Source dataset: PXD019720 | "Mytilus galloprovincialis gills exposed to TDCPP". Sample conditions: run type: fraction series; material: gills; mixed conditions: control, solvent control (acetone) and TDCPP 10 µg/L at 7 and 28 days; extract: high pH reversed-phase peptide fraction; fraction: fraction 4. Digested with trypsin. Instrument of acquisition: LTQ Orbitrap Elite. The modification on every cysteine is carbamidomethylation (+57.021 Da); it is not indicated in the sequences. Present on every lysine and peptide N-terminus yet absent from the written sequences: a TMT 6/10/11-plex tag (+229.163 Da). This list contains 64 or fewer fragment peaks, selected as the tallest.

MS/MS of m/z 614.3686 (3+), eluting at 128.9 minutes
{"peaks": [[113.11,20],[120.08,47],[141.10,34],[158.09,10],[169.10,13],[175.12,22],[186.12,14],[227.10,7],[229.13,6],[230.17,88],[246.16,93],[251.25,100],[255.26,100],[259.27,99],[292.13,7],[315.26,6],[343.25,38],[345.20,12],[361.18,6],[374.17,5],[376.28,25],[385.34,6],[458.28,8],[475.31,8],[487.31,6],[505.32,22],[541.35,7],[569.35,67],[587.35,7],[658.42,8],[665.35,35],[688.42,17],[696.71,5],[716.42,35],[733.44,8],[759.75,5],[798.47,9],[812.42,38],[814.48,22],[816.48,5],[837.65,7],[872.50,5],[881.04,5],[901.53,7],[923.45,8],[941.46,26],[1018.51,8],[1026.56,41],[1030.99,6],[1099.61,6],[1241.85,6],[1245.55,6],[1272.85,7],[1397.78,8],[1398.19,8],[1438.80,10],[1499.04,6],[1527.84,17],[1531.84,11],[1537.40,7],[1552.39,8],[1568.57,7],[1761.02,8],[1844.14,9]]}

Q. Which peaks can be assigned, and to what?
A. 246.16: y_2; 230.17: intact tag; 1026.56: y_9; 814.48: y_7; 175.12: y_1; 345.20: b_1; 158.09: y_1-NH3; 798.47: b_10++; 458.28: b_2; 587.35: y_5; 229.13: y_2-NH3; 361.18: y_3

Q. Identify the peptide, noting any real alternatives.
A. DIKPDNLLLDAR (99%)

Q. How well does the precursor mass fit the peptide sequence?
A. Using the theoretical m/z of 614.3681, one obtains an error of +0.9 ppm.

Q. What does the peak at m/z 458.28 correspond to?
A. m/z 458.28 is due to b_2, that is, the first 2 residues (DI), charge 1+.

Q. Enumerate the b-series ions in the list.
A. b1, b2 and b10.

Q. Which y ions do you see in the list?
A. y1, y2, y3, y5, y7 and y9.